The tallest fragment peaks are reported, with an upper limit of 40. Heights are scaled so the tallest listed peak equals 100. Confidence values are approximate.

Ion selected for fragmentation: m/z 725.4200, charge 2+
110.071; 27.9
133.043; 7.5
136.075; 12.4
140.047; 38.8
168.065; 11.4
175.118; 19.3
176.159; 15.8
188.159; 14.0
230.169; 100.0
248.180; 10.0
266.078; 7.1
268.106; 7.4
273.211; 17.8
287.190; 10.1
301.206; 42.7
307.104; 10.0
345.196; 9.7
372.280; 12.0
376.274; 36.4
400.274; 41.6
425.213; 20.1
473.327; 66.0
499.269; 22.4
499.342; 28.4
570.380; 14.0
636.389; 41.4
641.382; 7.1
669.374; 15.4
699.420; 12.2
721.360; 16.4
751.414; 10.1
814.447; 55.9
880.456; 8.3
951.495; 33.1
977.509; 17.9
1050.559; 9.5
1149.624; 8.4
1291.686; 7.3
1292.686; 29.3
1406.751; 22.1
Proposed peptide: [TMT6plex]-AVVAEDYPK[TMT6plex]
Est. probability: 0.99
Molecular formula: C61[13C]8H110N12[15N]2O19; Calculated mass: 1448.8281 Da; Error: -1.8 ppm; Intensity explained: 63%; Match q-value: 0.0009; From protein: Tyrosine-protein phosphatase non-receptor type 9 (NEMVEDRAFT_v1g162155, A7RS70); Residues: 296-304; Stretches of unproven order: none
Ions assigned:
110.071; 27.9 n/a
133.043; 7.5 n/a
136.075; 12.4 Y immonium
140.047; 38.8 n/a
168.065; 11.4 n/a
175.118; 19.3 n/a
176.159; 15.8 n/a
188.159; 14.0 n/a
230.169; 100.0 whole tag
248.180; 10.0 n/a
266.078; 7.1 n/a
268.106; 7.4 n/a
273.211; 17.8 a1
287.190; 10.1 n/a
301.206; 42.7 b1
307.104; 10.0 n/a
345.196; 9.7 n/a
372.280; 12.0 a2
376.274; 36.4 y1
400.274; 41.6 b2
425.213; 20.1 n/a
473.327; 66.0 y2
499.269; 22.4 n/a
499.342; 28.4 b3
570.380; 14.0 b4
636.389; 41.4 y3
641.382; 7.1 n/a
669.374; 15.4 n/a
699.420; 12.2 b5
721.360; 16.4 n/a
751.414; 10.1 y4
814.447; 55.9 b6
880.456; 8.3 y5
951.495; 33.1 y6
977.509; 17.9 b7
1050.559; 9.5 y7
1149.624; 8.4 y8
1291.686; 7.3 n/a
1292.686; 29.3 n/a
1406.751; 22.1 n/a

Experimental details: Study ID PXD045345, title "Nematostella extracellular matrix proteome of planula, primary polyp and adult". The sample was obtained from Nematostella vectensis. The protein sample was treated with trypsin for digestion. The data come from Q Exactive.